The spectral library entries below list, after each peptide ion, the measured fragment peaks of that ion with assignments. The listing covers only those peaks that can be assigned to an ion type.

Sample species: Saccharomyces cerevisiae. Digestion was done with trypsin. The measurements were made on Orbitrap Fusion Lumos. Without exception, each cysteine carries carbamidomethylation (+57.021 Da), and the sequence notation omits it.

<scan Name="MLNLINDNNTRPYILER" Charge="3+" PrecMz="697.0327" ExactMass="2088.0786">
<MZ>136.076 175.119 200.139 217.137 228.134 245.132 287.135 304.162 341.218 359.175 400.220 417.246 444.264 472.259 524.301 581.322 629.834 638.345 687.348 687.849 743.874 744.367 752.880 790.447 800.417 800.910 809.422 814.415 857.453 865.964 893.478 913.980 914.473 922.985 971.015 979.528 1030.569 1258.655 1373.679 1487.726</MZ>
<intensity>1 13 11 53 11 16 1 1 6 28 2 2 5 7 2 2 2 29 1 2 1 5 75 13 1 5 86 2 3 41 1 2 20 100 4 14 2 1 1 2</intensity>
<ion>"Imm-Y" "y1" "internal-LN-CO" "a2" "internal-LN" "b2" "y2-NH3" "y2" "internal-LNL" "b3" "y3-NH3" "y3" "a4" "b4" "y8^2" "y9^2" "y10-NH3^2" "y10^2" "y11-NH3^2" "y11-NH3^2 iso1" "y12-H2O^2" "y12-NH3^2" "y12^2" "y6" "y13-H2O^2" "y13-NH3^2" "y13^2" "b7" "y14-NH3^2" "y14^2" "b15^2" "y15-H2O^2" "y15-NH3^2" "y15^2" "y16-NH3^2" "y16^2" "y8-NH3" "y10-NH3" "y11-NH3" "y12-NH3"</ion>
</scan>
Assignment confidence: confident, 99%

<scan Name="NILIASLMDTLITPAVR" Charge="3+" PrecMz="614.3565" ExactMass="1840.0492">
<MZ>173.129 175.119 183.112 187.144 199.180 200.139 201.123 215.138 221.642 227.175 228.134 247.074 313.222 341.217 369.214 385.244 425.250 442.277 454.302 525.337 543.325 594.364 595.350 612.374 638.399 656.409 707.446 725.456 769.494 856.496 870.539 967.553 985.567 1054.560 1072.567 1098.597 1116.608 1316.730 1387.761</MZ>
<intensity>2 6 4 5 7 40 4 4 6 7 29 4 3 24 3 3 4 39 7 5 54 4 2 5 3 100 10 4 24 3 13 8 22 5 9 7 12 3 3</intensity>
<ion>"internal-SL-CO" "y1" "internal-SL-H2O" "internal-TL-CO" "internal-IL-CO" "a2" "internal-SL" "internal-TL" "y4^2" "internal-IL" "b2" "internal-MD" "a3" "b3" "internal-TPAV" "internal-LIAS" "y4-NH3" "y4" "b4" "b5" "y5" "b6-H2O" "b6-NH3" "b6" "y6-H2O" "y6" "b7-H2O" "b7" "y7" "b8" "y8" "y9-H2O" "y9" "b10-H2O" "b10" "y10-H2O" "y10" "y12" "y13"</ion>
</scan>
Assignment confidence: confident, 99%